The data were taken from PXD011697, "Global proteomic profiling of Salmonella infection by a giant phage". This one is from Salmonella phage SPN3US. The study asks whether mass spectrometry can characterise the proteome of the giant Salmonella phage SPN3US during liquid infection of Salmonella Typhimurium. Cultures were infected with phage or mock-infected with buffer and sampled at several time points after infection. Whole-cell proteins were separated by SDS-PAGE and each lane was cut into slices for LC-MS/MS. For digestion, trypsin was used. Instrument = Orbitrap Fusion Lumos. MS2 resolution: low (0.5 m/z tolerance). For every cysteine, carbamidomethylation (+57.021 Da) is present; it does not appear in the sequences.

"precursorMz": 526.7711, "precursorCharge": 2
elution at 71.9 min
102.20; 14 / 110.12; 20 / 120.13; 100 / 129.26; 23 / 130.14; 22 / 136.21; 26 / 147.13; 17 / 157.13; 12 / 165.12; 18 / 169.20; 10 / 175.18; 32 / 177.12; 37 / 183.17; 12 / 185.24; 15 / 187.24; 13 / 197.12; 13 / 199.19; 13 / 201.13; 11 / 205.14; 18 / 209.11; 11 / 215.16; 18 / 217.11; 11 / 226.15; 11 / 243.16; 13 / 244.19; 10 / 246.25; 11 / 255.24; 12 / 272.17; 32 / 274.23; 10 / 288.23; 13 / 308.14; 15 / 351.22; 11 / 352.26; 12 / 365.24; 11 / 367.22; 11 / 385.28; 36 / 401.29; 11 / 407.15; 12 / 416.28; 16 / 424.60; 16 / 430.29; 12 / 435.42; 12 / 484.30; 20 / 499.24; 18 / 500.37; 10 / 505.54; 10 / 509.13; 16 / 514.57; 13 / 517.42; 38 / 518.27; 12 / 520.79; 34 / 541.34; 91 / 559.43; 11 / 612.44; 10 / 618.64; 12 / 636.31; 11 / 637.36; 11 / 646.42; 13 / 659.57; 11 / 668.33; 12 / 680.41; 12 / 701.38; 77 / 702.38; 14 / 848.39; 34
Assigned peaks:
mz,ion
175.18,y1
272.17,y2
385.28,y3
484.30,y4
541.34,y5
701.38,y6
351.22,y6++
848.39,y7
205.14,b2
352.26,b3
668.33,b6
157.13,y1-H2O
367.22,y3-H2O
177.12,a2
517.42,p-H2O++
120.13,immonium F
702.38,y6 M+1
Peptide: GFFCGVLPR
Confidence: 0.99
Formula: C49H73N13O11S; Calculated mass: 1051.5273 Da; Intensity explained: 47%; Cleavages seen: 7 of 8; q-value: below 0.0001; Neutral mass: 1051.528 Da; Residues whose order the peaks leave open: G1-F2